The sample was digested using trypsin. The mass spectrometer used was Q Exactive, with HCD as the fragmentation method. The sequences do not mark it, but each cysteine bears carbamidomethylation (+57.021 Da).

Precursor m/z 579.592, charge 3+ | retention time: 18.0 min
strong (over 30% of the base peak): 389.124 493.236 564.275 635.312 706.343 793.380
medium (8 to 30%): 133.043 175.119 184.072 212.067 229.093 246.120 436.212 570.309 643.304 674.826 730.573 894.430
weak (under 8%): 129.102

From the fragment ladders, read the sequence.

The neutral mass is 1735.754 Da for the 3+ precursor at m/z 579.592.

Beginning at water plus a proton (19.018), read the y ions from the C-terminus:
y1 175.119: +156.101 = R
y? 436.212: +261.093 = a mass that would fit C(+57.02) + T, or F + N, or M(+15.99) + N
y? 493.236: +57.024 = G
y? 564.275: +71.039 = A
y? 635.312: +71.037 = A
y? 706.343: +71.031 = A
y? 793.380: +87.037 = S
y? 894.430: +101.050 = T
From the end of the y ladder to the whole peptide (MH+): 842.33 = a gap (residues unknown)

The b-ion series, read from the N-terminus, with a start of 1.007 (one proton):
b2 229.093: +228.086 = a mass that would fit M + P, or N + N
b3 389.124: +160.031 = C(+57.02)

Given the precursor mass, the b ion at 389.124 and the y ion at 894.430 break bonds that are 454.21 apart: a gap (residues unknown)

What the steps support is (228.086 Da)C(454.21 Da)TSAAAG(261.093 Da)R; they leave the rest open.

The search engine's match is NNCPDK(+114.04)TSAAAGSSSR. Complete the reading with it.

228.086 = NN (calculated 228.086)
454.21 = PDK(+114.04) (calculated 454.218)
261.093 = SSS (calculated 261.096)
Peptide mass: 1735.754 Da (calculated).

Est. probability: 0.99
Marked peaks: imm(C(cam)) (133.043), y1 (175.119), b2-17 (212.067), b2 (229.093), b3 (389.124), y4 (436.212), y5 (493.236), y6 (564.275), y7 (635.312), internal-PDK(+114.04)TS (643.304), y13^2+ (674.826), y8 (706.343), y9 (793.380), y10 (894.430)